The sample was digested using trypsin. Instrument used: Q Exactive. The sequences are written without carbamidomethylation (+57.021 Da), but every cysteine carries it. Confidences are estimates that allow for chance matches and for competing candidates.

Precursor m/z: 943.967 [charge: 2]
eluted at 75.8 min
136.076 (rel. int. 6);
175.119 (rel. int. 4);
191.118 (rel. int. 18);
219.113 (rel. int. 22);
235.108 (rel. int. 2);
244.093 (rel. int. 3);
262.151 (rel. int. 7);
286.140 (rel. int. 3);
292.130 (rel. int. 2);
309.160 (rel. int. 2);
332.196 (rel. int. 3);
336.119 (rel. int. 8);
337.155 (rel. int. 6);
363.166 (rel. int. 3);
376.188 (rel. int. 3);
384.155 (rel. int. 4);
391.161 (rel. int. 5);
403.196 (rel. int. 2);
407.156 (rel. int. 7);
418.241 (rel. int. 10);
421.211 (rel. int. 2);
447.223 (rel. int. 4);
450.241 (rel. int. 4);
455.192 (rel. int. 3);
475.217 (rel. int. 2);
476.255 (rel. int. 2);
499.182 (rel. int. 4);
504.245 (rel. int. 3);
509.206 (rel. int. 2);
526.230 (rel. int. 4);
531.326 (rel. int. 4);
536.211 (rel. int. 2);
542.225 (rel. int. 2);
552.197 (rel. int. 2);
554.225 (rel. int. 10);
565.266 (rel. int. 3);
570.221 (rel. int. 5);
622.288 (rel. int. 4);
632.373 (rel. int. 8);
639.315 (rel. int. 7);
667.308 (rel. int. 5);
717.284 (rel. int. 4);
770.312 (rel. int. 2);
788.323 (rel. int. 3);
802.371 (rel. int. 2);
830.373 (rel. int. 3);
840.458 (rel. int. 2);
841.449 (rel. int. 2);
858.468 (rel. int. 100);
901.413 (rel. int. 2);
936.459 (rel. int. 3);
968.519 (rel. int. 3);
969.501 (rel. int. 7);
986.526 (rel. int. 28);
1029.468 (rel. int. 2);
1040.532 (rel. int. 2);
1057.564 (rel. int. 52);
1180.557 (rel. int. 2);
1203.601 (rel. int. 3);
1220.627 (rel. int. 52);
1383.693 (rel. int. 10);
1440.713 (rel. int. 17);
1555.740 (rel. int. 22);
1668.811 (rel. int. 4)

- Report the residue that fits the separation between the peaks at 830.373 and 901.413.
  Peak-to-peak difference 71.040; matches alanine (A), residue mass 71.037.

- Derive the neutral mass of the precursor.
  That works out to 1885.919 Da: (m/z − 1.00728) × 2.

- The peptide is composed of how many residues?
  The peptide has 17 residues.

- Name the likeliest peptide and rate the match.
  AFIDGYYAQPETLGVSR
Confidence: 99%

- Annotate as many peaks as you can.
  175.119 = y1, 262.151 = y2, 418.241 = y4, 531.326 = y5, 632.373 = y6, 858.468 = y8, 986.526 = y9, 1057.564 = y10, 1220.627 = y11, 1383.693 = y12, 1440.713 = y13, 1555.740 = y14, 1668.811 = y15, 219.113 = b2, 332.196 = b3, 447.223 = b4, 504.245 = b5, 667.308 = b6, 830.373 = b7, 901.413 = b8, 1029.468 = b9, 840.458 = y8-18, 841.449 = y8-17, 968.519 = y9-18, 969.501 = y9-17, 1040.532 = y10-17, 1203.601 = y11-17, 191.118 = a2, 639.315 = a6, 235.108 = int. YA, 286.140 = int. IDG, 336.119 = int. DGY, 363.166 = int. YAQ, 376.188 = int. FID, 384.155 = int. GYY, 455.192 = int. GYYA, 499.182 = int. DGYY, 526.230 = int. YYAQ, 136.076 = immonium Y